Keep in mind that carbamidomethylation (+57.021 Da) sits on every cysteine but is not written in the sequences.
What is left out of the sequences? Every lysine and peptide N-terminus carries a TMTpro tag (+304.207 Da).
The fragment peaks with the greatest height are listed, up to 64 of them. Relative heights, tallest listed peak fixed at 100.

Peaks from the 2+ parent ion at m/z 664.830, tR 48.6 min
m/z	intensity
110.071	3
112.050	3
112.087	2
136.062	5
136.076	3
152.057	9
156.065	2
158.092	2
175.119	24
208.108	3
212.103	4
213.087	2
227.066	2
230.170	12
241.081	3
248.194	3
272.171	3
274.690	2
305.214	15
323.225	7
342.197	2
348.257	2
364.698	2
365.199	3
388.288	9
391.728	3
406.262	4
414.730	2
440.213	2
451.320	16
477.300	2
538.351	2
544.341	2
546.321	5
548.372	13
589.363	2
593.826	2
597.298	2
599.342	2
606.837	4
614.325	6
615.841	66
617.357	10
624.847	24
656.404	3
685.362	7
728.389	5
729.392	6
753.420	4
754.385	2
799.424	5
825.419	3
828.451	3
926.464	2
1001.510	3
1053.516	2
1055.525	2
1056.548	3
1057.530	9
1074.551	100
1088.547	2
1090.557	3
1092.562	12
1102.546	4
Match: TAS(ph)APNLDR (0.99)
Monoisotopic mass: 1327.6458 Da
Bond coverage: 5 of 8
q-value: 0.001
Precursor neutral mass: 1327.645 Da
Peak assignments: 112.087: imm(R-NH3); 158.092: y1-NH3+; 175.119: y1+; 305.214: intact tag; 406.262: b1+; 440.213: int. PNLD; 477.300: b2+; 546.321: b3-H3PO4+; 597.298: y5-NH3+; 614.325: y5+; 615.841: p-H3PO4++; 617.357: b4-H3PO4+; 685.362: y6+; 754.385: y7-H3PO4+; 825.419: y8-H3PO4+; 828.451: b6-H3PO4+

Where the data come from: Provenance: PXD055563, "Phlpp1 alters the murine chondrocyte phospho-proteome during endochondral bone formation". The sample derives from Mus musculus. Conditions of this sample: material: chondrocytes; extract: phosphopeptide enriched (Fe-NTA); fraction: 09. Digestion was done with trypsin. Spectra were acquired on Orbitrap Fusion Lumos.